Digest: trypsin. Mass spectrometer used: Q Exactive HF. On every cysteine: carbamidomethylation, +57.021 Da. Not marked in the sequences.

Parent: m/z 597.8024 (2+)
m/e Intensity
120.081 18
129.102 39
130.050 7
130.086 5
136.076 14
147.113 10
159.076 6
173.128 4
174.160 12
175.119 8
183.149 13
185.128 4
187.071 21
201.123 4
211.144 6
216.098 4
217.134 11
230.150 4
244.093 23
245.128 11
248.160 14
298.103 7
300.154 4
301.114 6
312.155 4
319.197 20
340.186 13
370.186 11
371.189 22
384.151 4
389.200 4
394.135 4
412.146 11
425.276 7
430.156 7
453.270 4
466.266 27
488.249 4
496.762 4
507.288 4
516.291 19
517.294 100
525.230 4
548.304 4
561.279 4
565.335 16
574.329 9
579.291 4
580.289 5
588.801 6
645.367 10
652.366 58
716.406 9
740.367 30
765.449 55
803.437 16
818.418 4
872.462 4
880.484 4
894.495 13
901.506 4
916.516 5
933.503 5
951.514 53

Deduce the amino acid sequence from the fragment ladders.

The precursor m/z of 597.8024 at charge 2+ translates to a neutral mass of 1193.590 Da.

Series: y; read from: C-terminus; start: water plus a proton (19.018):
y1 147.113: +128.095 = K
y2 248.160: +101.047 = T
y3 319.197: +71.037 = A
y4 466.266: +147.069 = F
y5 565.335: +99.069 = V
y6 652.366: +87.031 = S
y7 765.449: +113.083 = L/I
y8 894.495: +129.046 = E
y9 951.514: +57.019 = G
From the last y ion to the intact peptide (MH+): 243.08 = possibly D + Q, or E + N, or G + W (order not shown)

The b ions, taken from the N-terminus, build up from a proton (1.007):
b(n) 244.093: +243.086 = possibly D + Q, or E + N, or G + W (order not shown)
b(n) 301.114: +57.021 = G
b(n) 430.156: +129.042 = E

So far the sequence reads [243.086]GELSVFATK, with masses in place of the unread parts. L stands for leucine or isoleucine, which have the same mass.

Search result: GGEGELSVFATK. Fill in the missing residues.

243.086: GGE, 243.086 by calculation
Its calculated mass is 1193.593 Da, and the precursor gives 1193.590.

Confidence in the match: 99%
Labelled peaks: 652.37: y6, 765.45: y7, 951.51: y9, 129.10: y1-H2O, 466.27: y4, 244.09: b3, 187.07: internal GE, 319.20: y3, 120.08: imm(F), 565.34: y5, 248.16: y2, 894.50: y8, 412.15: b5-H2O, 147.11: y1, 430.16: b5, 588.80: precursor-H2O++, 159.08: internal GE-CO, 301.11: b4, 933.50: y9-H2O, 130.09: y1-NH3, 525.23: b6-H2O, 173.13: internal LS-CO, 216.10: a3, 201.12: internal LS, 230.15: y2-H2O, 548.30: y5-NH3, 300.15: internal GEL